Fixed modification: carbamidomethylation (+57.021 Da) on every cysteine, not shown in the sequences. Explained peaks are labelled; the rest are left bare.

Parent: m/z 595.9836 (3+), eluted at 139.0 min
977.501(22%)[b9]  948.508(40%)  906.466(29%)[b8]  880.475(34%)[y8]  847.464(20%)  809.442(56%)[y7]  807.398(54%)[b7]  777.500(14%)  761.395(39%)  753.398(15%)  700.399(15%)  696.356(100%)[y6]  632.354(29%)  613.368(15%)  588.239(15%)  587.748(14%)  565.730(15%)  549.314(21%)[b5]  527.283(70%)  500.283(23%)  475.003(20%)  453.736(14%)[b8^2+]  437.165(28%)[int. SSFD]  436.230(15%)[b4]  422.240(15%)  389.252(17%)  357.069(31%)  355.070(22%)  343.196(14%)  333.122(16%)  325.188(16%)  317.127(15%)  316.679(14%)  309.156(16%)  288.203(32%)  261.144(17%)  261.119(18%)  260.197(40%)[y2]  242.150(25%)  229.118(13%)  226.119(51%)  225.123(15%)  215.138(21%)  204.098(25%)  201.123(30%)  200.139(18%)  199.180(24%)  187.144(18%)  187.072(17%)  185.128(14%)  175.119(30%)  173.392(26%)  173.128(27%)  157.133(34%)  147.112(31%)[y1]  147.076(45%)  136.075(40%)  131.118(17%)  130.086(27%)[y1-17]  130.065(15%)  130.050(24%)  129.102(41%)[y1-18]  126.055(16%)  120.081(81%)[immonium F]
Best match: VHQALT[+27.9949]EVAISSFDIK
Confidence in the match: 0.80

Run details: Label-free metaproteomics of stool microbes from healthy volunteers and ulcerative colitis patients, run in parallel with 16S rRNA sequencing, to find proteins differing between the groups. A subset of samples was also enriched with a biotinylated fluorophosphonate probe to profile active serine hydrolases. Peptides were produced with trypsin as the protease. Note that the data were acquired on Orbitrap Fusion with HCD fragmentation.